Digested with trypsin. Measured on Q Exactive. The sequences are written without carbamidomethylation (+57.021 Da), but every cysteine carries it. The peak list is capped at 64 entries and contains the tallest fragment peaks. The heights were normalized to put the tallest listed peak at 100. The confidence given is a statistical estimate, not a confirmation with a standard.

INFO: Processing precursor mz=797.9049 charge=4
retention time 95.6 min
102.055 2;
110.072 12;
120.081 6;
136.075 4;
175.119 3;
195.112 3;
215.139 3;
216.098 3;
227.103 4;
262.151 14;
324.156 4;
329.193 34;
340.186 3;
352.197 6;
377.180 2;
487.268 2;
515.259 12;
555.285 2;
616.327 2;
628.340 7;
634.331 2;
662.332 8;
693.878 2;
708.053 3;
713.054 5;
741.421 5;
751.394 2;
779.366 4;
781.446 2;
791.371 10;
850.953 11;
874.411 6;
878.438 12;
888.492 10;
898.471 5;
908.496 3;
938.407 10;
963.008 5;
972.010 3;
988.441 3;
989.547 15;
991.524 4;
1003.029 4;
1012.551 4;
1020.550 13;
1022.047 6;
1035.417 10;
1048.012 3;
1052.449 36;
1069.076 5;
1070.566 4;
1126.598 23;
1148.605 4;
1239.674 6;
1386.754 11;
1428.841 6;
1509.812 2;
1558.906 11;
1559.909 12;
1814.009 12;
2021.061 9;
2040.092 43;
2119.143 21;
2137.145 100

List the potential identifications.
LTHYFEM[Oxidation]NPPELSQVFIHTFLLADGPR - 99%

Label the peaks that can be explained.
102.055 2 imm E;
110.072 12 imm H;
120.081 6 imm F;
136.075 4 imm Y;
175.119 3 y1;
195.112 3 int PP;
215.139 3 b2;
216.098 3 int SQ;
227.103 4 int PE;
262.151 14 ?;
324.156 4 int PPE;
329.193 34 y3;
340.186 3 int PEL;
352.197 6 b3;
377.180 2 ?;
487.268 2 a4;
515.259 12 b4;
555.285 2 y10-17^2;
616.327 2 ?;
628.340 7 y6;
634.331 2 a5;
662.332 8 b5;
693.878 2 y12^2;
708.053 3 ?;
713.054 5 y19^3;
741.421 5 y7;
751.394 2 ?;
779.366 4 ?;
781.446 2 ?;
791.371 10 b6;
850.953 11 y15^2;
874.411 6 b7-64;
878.438 12 ?;
888.492 10 y8;
898.471 5 ?;
908.496 3 ?;
938.407 10 b7;
963.008 5 y17-18^2;
972.010 3 ?;
988.441 3 ?;
989.547 15 y9;
991.524 4 ?;
1003.029 4 ?;
1012.551 4 ?;
1020.550 13 y18^2;
1022.047 6 ?;
1035.417 10 b8-17;
1048.012 3 ?;
1052.449 36 b8;
1069.076 5 y19^2;
1070.566 4 ?;
1126.598 23 y10;
1148.605 4 ?;
1239.674 6 y11;
1386.754 11 y12;
1428.841 6 ?;
1509.812 2 ?;
1558.906 11 ?;
1559.909 12 ?;
1814.009 12 y16;
2021.061 9 ?;
2040.092 43 y18;
2119.143 21 y19-18;
2137.145 100 y19

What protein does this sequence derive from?
Cilia- and flagella-associated protein 43 (Dmel\CG17687, Q9VU57), residues 453 to 479 (other genes whose proteins hold it: 1).